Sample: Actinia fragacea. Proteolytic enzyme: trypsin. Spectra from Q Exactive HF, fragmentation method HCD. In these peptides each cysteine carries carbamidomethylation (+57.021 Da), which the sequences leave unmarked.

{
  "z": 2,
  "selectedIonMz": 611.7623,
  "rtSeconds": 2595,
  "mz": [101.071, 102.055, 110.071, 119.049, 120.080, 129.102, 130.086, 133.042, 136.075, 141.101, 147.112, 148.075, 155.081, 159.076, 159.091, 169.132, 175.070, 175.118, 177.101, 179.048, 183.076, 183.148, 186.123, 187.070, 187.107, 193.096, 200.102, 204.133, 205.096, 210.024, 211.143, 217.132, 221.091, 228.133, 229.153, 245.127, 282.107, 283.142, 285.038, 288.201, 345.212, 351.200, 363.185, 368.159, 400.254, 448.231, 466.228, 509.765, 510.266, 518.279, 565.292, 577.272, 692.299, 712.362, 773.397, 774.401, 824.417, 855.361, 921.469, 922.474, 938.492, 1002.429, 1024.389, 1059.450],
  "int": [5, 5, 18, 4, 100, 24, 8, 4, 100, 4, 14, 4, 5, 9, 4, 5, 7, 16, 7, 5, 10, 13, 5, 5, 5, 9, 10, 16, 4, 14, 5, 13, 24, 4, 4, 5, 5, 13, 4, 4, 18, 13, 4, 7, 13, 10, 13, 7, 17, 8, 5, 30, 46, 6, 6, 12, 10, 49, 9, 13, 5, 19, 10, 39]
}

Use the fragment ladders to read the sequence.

The neutral mass of the precursor (m/z 611.7623, 2+) is 1221.510 Da.

y ladder, starting at 19.018 for water plus a proton, read from the C-terminus:
y1 175.118: +156.100 = R
y2 288.201: +113.083 = L/I
y3 448.231: +160.030 = C(+57.02)
y4 577.272: +129.041 = E
y5 692.299: +115.027 = D
y6 855.361: +163.062 = Y
y7 1002.429: +147.068 = F
y8 1059.450: +57.021 = G
Last y ion to MH+: 163.07 = Y

Start at 1.007 (a proton) and follow the b series from the N-terminus:
b2 221.091: +220.084 = a gap consistent with G + Y
b3 368.159: +147.068 = F

Spectrum assigned to YGFYDECLR (calc. 1221.512 Da). Note that the steps do not separate L from I.

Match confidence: confident
Matched peaks: 136.075 [immonium Y], 120.080 [immonium F], 855.361 [y6], 692.299 [y5], 1059.450 [y8], 577.272 [y4], 221.091 [b2], 1002.429 [y7], 175.118 [y1], 448.231 [y3], 193.096 [a2], 368.159 [b3], 177.101 [int. GF-CO], 102.055 [immonium E], 205.096 [int. GF], 133.042 [immonium C(cam)], 288.201 [y2]